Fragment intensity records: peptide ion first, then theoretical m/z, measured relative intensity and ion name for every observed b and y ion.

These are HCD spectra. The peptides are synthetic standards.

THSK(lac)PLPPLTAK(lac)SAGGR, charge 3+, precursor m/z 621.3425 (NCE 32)
175.119;913 "y1"
232.140;81 "y2"
239.114;111 "b2"
289.162;310 "y3"
312.161;439 "b5²⁺"
324.177;63 "y6²⁺"
326.146;84 "b3"
359.696;31 "y7²⁺"
360.199;214 "y4"
368.703;305 "b6²⁺"
417.229;999 "b7²⁺"
447.231;680 "y5"
465.756;244 "b8²⁺"
466.762;21 "y9²⁺"
515.288;243 "y10²⁺"
526.262;600 "b4"
563.814;432 "y11²⁺"
623.315;152 "b5"
647.347;287 "y6"
708.398;193 "b12²⁺"
718.384;454 "y7"
736.399;751 "b6"
751.914;103 "b13²⁺"
787.433;14 "b14²⁺"
812.457;15 "y15²⁺"
815.944;25 "b15²⁺"
819.432;755 "y8"
833.452;54 "b7"
1029.569;350 "y10"
1043.588;84 "b9"
1126.621;120 "y11"
1144.636;52 "b10"
1215.673;24 "b11"

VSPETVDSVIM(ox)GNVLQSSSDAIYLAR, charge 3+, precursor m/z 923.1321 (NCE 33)
175.119;144 "y1"
187.108;60 "b2"
246.156;126 "y2"
284.160;9 "b3"
359.240;120 "y3"
413.203;31 "b4"
498.261;11 "y9²⁺"
514.251;54 "b5"
522.303;292 "y4"
605.807;8 "y11²⁺"
613.319;82 "b6"
635.388;129 "y5"
662.349;6 "y12²⁺"
706.425;313 "y6"
728.346;122 "b7"
815.378;75 "b8"
821.452;184 "y7"
908.484;300 "y8"
914.447;81 "b9"
927.475;8 "y17²⁺"
995.516;442 "y9"
1027.531;66 "b10"
1082.548;999 "y10"
1174.566;51 "b11"
1210.606;691 "y11"
1231.588;25 "b12"
1323.690;518 "y12"
1334.660;17 "y25²⁺"
1345.630;52 "b13"
1422.759;53 "y13"
1444.699;63 "b14"
1536.802;18 "y14"
1557.783;7 "b15"
1593.823;56 "y15"
1740.859;12 "y16"

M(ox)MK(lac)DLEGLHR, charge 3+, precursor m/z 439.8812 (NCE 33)
156.593;134 "y2²⁺"
175.119;889 "y1"
213.135;83 "y3²⁺"
241.645;58 "y4²⁺"
279.083;48 "b2"
312.178;476 "y2"
362.709;36 "y6²⁺"
425.262;186 "y3"
479.199;71 "b3"
482.283;999 "y4"
520.280;77 "y8²⁺"
594.226;208 "b4"
611.326;393 "y5"
724.410;69 "y6"
839.437;183 "y7"

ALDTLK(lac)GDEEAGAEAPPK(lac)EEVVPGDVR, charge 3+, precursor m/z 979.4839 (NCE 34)
175.119;490 "y1"
185.128;112 "b2"
274.187;999 "y2"
300.155;58 "b3"
543.289;714 "y5"
642.357;219 "y6"
648.843;149 "y11²⁺"
697.370;875 "y12²⁺"
714.403;114 "b6"
741.425;172 "y7"
870.468;133 "y8"
961.479;58 "y18²⁺"
999.511;209 "y9"
1015.494;55 "b9"
1144.537;93 "b10"
1296.679;336 "y11"
1393.732;426 "y12"

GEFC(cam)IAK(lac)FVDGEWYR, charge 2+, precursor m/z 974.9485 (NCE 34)
175.119;197 "y1"
187.071;191 "b2"
334.140;200 "b3"
338.182;92 "y2"
494.170;19 "b4"
524.262;224 "y3"
562.776;23 "b9²⁺"
653.304;37 "y4"
710.326;933 "y5"
825.353;325 "y6"
924.421;374 "y7"
1071.489;806 "y8"
1271.605;579 "y9"
1342.643;999 "y10"
1455.727;281 "y11"

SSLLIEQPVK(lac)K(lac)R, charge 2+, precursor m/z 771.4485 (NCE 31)
175.071;22 "b2"
175.119;181 "y1"
288.155;263 "b3"
401.239;176 "b4"
514.324;58 "b5"
575.351;65 "y3"
627.874;6 "y9²⁺"
643.366;19 "b6"
674.420;8 "y4"
684.393;3 "b11²⁺"
771.472;999 "y5"
868.477;5 "b8"
899.531;128 "y6"
1028.573;232 "y7"
1141.658;110 "y8"
1254.742;14 "y9"
1367.826;3 "y10"

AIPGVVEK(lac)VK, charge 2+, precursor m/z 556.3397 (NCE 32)
147.113;81 "y1"
185.128;79 "b2"
246.181;22 "y2"
387.242;10 "y6²⁺"
438.271;1 "b5"
446.297;67 "y3"
464.279;999 "y8²⁺"
575.340;107 "y4"
674.408;194 "y5"
773.477;97 "y6"
830.498;250 "y7"
866.498;2 "b8"
927.551;246 "y8"
965.567;1 "b9"

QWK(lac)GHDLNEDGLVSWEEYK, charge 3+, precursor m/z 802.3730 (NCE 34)
147.113;309 "y1"
310.176;404 "y2"
315.145;48 "b2"
355.174;26 "b5²⁺"
439.219;235 "y3"
568.261;250 "y4"
676.797;97 "b11²⁺"
754.341;268 "y5"
791.375;29 "y13²⁺"
824.369;48 "b6"
841.373;999 "y6"
919.429;67 "b15²⁺"
937.453;40 "b7"
940.441;715 "y7"
1045.987;33 "y17²⁺"
1051.496;33 "b8"
1053.525;60 "y8"
1110.547;245 "y9"
1225.573;172 "y10"
1352.587;70 "b11"
1354.616;62 "y11"

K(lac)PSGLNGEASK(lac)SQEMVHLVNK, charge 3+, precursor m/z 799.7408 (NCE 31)
147.113;616 "y1"
261.156;999 "y2"
298.176;618 "b2"
305.687;105 "y5²⁺"
360.224;376 "y3"
385.208;711 "b3"
420.742;72 "y7²⁺"
428.214;235 "b8²⁺"
442.230;38 "b4"
473.308;409 "y4"
485.263;114 "y8²⁺"
507.249;11 "b10²⁺"
549.292;35 "y9²⁺"
555.314;461 "b5"
592.808;70 "y10²⁺"
607.307;37 "b11²⁺"
610.367;771 "y5"
692.866;343 "y11²⁺"
709.436;408 "y6"
714.852;64 "b13²⁺"
726.378;22 "b7"
736.382;130 "y12²⁺"
771.901;29 "y13²⁺"
779.373;62 "b14²⁺"
840.476;373 "y7"
864.933;104 "y15²⁺"
894.428;17 "b16²⁺"
926.458;71 "b9"
969.519;410 "y8"
978.496;83 "y17²⁺"
1013.490;593 "b10"
1050.523;41 "y19²⁺"
1097.577;221 "y9"
1184.609;568 "y10"
1384.725;42 "y11"
1471.757;72 "y12"
1542.794;35 "y13"
1557.739;28 "b14"

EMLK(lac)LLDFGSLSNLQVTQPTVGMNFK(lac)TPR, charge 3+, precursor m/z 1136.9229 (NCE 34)
175.119;32 "y1"
261.090;55 "b2"
272.172;199 "y2"
373.219;93 "y3"
374.174;32 "b3"
573.336;38 "y4"
574.291;145 "b4"
660.342;35 "y11²⁺"
660.349;35 "b11²⁺"
687.375;117 "b5"
720.404;51 "y5"
800.459;31 "b6"
834.447;99 "y6"
915.486;46 "b7"
965.487;60 "y7"
1022.509;386 "y8"
1121.577;87 "y9"
1222.625;78 "y10"
1222.641;78 "b22²⁺"
1319.678;999 "y11"
1319.692;999 "b11"
1447.736;109 "y12"
1548.784;163 "y13"
1647.852;48 "y14"

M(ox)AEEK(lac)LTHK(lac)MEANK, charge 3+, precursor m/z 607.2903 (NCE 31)
131.081;40 "y2²⁺"
147.113;801 "y1"
219.080;883 "b2"
231.121;5 "y4²⁺"
261.156;469 "y2"
296.642;8 "y5²⁺"
332.193;704 "y3"
339.144;69 "b5²⁺"
348.122;408 "b3"
396.700;18 "y6²⁺"
461.235;393 "y4"
465.229;493 "y7²⁺"
477.165;103 "b4"
515.753;443 "y8²⁺"
572.295;539 "y9²⁺"
592.276;338 "y5"
614.798;68 "b9²⁺"
672.353;497 "y10²⁺"
677.281;96 "b5"
680.318;6 "b10²⁺"
736.874;503 "y11²⁺"
744.839;76 "b11²⁺"
790.365;18 "b6"
792.392;999 "y6"
801.396;737 "y12²⁺"
836.914;372 "y13²⁺"
837.379;35 "b13²⁺"
929.451;439 "y7"
1028.472;18 "b8"
1030.499;205 "y8"
1143.583;180 "y9"
1228.588;26 "b9"
1488.671;7 "b11"